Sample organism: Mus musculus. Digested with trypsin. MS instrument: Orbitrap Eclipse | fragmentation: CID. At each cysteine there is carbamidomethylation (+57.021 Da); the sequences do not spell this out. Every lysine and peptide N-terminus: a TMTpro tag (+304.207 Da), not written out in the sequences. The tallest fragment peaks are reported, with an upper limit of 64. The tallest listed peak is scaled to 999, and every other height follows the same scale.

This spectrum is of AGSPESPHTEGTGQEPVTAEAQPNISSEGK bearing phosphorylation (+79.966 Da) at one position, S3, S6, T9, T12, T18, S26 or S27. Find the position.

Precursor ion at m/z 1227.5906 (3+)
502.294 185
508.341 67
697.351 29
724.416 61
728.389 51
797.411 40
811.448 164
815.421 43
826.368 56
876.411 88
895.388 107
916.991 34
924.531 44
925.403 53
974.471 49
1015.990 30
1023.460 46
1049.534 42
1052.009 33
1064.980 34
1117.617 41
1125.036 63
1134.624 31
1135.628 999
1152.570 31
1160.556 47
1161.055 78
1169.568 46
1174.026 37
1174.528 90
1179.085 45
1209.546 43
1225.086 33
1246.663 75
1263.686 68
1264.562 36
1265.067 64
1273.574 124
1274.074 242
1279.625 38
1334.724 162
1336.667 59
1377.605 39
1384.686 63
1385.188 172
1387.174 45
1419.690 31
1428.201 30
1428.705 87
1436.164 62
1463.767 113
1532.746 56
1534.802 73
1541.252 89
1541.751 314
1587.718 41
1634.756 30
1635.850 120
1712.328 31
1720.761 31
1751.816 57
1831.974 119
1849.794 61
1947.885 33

The evidence from b5 at 826.368, y25++ at 1428.201 and y27++ at 1541.252 fits S3 and not S6. Ion(s) b5 at 826.368, y24++ at 1384.686 and y27++ at 1541.252: match for S3, no match for T9. A modification at S3 accounts for b5 at 826.368, y24++ at 1384.686 and y27++ at 1541.252, whereas one at T12 does not. Site = S3; peptide = AGS(+79.97)PESPHTEGTGQEPVTAEAQPNISSEGK.

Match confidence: 0.99
Interpreted peaks: 508.341 [y2], 724.416 [y4], 811.448 [y5], 924.531 [y6], 1135.628 [y8], 1263.686 [y9], 1334.724 [y10], 1463.767 [y11], 1534.802 [y12], 1635.850 [y13], 1831.974 [y15], 1384.686 [y24++], 1428.201 [y25++], 1541.252 [y27++], 826.368 [b5], 1377.605 [b10], 1720.761 [b14], 1849.794 [b15], 925.403 [b15++], 1023.460 [b17++], 1174.026 [b20++], 1209.546 [b21++], 1273.574 [b22++], 1117.617 [y8-H2O], 1246.663 [y9-NH3], 1419.690 [y25-NH3++], 1532.746 [y27-NH3++], 502.294 [b3-H3PO4], 728.389 [b5-H3PO4], 815.421 [b6-H3PO4], 895.388 [b6-H2O], 1049.534 [b8-H3PO4], 1279.625 [b10-H3PO4], 1751.816 [b15-H3PO4], 876.411 [b15-H3PO4++], 974.471 [b17-H3PO4++], 1064.980 [b18-H2O++], 1125.036 [b20-H3PO4++], 1160.556 [b21-H3PO4++], 1264.562 [b22-H2O++], 1265.067 [b22-NH3++], 1161.055 [b21-H3PO4++ isotope], 1174.528 [b20++ isotope], 1274.074 [b22++ isotope], 1385.188 [y24++ isotope], 1428.705 [y25++ isotope], 1541.751 [y27++ isotope]